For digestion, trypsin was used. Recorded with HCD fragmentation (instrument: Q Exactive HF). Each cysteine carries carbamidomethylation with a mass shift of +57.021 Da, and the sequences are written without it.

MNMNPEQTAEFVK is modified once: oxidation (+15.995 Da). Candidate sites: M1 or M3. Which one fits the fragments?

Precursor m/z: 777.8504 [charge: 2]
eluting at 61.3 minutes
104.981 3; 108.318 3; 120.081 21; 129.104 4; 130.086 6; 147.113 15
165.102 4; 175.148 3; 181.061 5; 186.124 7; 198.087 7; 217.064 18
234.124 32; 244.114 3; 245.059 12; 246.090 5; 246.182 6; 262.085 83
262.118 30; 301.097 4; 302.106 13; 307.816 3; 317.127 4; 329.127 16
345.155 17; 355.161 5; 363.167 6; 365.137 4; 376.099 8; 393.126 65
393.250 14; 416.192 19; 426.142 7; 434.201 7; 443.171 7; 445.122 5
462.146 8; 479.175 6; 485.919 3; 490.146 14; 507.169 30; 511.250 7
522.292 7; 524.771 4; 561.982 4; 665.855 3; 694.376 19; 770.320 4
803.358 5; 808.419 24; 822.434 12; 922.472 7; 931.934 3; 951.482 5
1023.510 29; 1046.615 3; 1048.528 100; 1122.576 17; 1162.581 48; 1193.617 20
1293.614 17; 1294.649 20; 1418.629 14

Site = M1; peptide = M(ox)NMNPEQTAEFVK. Modification at M1 explains b2 at 262.085 and y11 at 1293.614; modification at M3 does not.

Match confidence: near certain, 99%
Labelled peaks: {"F immonium": 120.081, "y1-H2O": 129.104, "y1-NH3": 130.086, "y1": 147.113, "b2-CH4SO": 198.087, "b2-NH3": 245.059, "NM internal": 246.090, "y2": 246.182, "b2": 262.085, "b3-CH4SO": 329.127, "PEQ internal": 355.161, "b3-NH3": 376.099, "b3": 393.126, "y3": 393.250, "b4-CH4SO": 443.171, "a4": 479.175, "b4-NH3": 490.146, "b4": 507.169, "y4": 522.292, "y9 2+": 524.771, "y6": 694.376, "y7": 822.434, "y8": 951.482, "y9": 1048.528, "y10": 1162.581, "y11": 1293.614}
Probably mixed in: NFTAVTNPTVNSYK (2+, m/z 778.39): b2 262.118, b3 363.167, b4 434.201, y4 511.250, y7 808.419, y9 1023.510, y10 1122.576, y11 1193.617